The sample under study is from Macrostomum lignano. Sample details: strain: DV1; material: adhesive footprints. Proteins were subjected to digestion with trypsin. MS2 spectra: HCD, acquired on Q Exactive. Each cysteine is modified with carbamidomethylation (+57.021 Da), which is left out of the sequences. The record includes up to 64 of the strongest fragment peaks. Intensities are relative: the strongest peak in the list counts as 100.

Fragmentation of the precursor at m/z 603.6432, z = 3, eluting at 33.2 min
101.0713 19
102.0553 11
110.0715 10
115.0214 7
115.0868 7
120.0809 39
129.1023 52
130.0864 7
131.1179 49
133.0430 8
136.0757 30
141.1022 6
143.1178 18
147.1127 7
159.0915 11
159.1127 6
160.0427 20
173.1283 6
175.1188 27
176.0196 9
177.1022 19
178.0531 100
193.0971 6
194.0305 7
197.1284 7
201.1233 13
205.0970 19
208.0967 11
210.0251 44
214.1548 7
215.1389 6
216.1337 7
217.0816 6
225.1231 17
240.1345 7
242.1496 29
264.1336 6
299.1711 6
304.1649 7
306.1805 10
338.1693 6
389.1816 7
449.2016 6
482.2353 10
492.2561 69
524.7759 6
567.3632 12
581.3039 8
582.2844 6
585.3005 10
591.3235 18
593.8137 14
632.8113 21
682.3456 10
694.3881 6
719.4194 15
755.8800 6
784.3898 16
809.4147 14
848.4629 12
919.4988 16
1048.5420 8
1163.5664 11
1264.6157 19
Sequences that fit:
* LQGFVTDEAEKVPGYR, high, 99%
Modified residues: none; Formula: C81H125N21O26; Calculated mass: 1807.9105 Da; Precursor mass error: -1.5 ppm; Share of listed intensity explained: 42%; Bond coverage: 12 of 15; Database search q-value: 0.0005; Residues the ladder does not order: L1-Q2, P13-Y15
Ions assigned: 101.0713 is immonium Q, 102.0553 is immonium E, 120.0809 is immonium F, 136.0757 is immonium Y, 175.1188 is y1, 214.1548 is a2, 225.1231 is b2-NH3, 242.1496 is b2, 299.1711 is b3, 304.1649 is GFV internal, 492.2561 is y4, 524.7759 is y9 2+, 582.2844 is y10 2+, 591.3235 is y5, 632.8113 is y11 2+, 682.3456 is y12 2+, 719.4194 is y6, 755.8800 is y13 2+, 784.3898 is y14 2+, 848.4629 is y7, 919.4988 is y8, 1048.5420 is y9, 1163.5664 is y10, 1264.6157 is y11